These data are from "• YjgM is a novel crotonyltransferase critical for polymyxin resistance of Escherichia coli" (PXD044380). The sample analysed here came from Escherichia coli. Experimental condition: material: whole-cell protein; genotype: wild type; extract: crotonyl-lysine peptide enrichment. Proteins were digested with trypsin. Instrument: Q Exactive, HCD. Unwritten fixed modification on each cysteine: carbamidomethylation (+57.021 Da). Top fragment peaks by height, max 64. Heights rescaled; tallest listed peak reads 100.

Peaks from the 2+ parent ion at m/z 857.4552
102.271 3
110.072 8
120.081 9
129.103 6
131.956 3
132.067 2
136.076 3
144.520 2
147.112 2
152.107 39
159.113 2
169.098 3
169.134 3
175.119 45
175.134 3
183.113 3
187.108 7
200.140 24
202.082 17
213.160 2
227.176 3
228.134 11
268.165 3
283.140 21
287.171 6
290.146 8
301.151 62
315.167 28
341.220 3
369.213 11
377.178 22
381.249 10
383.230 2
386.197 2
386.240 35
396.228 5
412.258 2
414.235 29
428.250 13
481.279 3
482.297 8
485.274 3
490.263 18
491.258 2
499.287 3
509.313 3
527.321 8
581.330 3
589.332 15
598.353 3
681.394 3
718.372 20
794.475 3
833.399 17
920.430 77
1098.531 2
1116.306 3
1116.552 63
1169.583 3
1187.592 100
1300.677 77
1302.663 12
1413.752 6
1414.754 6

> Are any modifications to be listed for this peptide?
Yes, the peptide is modified: crotonylation on K7.

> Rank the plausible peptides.
VSNILAK[+68.0262]SDEVLSDR - 0.99

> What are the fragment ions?
y1	175.12
y2	290.15
y3	377.18
y4	490.26
y5	589.33
y6	718.37
y7	833.40
y8	920.43
y9	1116.55
y10	1187.59
y11	1300.68
y12	1413.75
b2	187.11
b3	301.15
b4	414.24
b5	527.32
b6	598.35
b7	794.48
y9-H2O	1098.53
y10-H2O	1169.58
b2-H2O	169.10
b3-H2O	283.14
b4-H2O	396.23
b5-H2O	509.31
b6-NH3	581.33
a2	159.11
a4	386.24
internal-NI-CO	200.14
internal-SN	202.08
internal-VL	213.16
internal-IL	227.18
internal-NI	228.13
internal-AK[+68.0262]	268.17
internal-SNI	315.17
internal-NIL	341.22
internal-LAK[+68.0262]	381.25
internal-NILA	412.26
internal-SNIL	428.25
y12 isotope	1414.75